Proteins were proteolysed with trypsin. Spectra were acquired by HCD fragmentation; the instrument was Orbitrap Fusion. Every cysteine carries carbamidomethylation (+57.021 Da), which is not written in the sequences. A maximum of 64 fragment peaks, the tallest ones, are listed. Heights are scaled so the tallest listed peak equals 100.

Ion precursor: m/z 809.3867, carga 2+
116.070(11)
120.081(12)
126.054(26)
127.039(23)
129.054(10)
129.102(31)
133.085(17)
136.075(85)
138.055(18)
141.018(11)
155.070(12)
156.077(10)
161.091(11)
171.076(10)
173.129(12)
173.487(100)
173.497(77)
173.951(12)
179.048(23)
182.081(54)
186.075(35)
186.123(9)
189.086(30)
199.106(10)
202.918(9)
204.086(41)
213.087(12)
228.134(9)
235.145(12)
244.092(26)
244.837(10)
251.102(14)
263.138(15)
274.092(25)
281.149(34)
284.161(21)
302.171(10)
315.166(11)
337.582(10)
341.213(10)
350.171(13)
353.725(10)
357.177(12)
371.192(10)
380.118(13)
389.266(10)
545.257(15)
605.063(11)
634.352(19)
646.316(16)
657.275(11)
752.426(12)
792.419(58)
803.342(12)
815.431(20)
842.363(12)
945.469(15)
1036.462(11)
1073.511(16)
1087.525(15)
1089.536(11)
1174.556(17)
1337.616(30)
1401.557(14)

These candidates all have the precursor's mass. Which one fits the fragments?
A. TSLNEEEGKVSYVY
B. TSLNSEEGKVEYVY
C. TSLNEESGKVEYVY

A
Counting the matched b and y ions gives 11 for A, 6 for B and 8 for C.

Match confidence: very strong, 99%
Peaks accounted for:
182.081 → y1
281.149 → y2
815.431 → y7
1073.511 → y9
189.086 → b2
302.171 → b3
545.257 → b5
803.342 → b7
1087.525 → b10
1174.556 → b11
1337.616 → b12
263.138 → y2-H2O
171.076 → b2-H2O
284.161 → b3-H2O
657.275 → b6-NH3
161.091 → a2
315.166 → internal SLN
350.171 → internal VSY
357.177 → internal LNE
136.075 → imm Y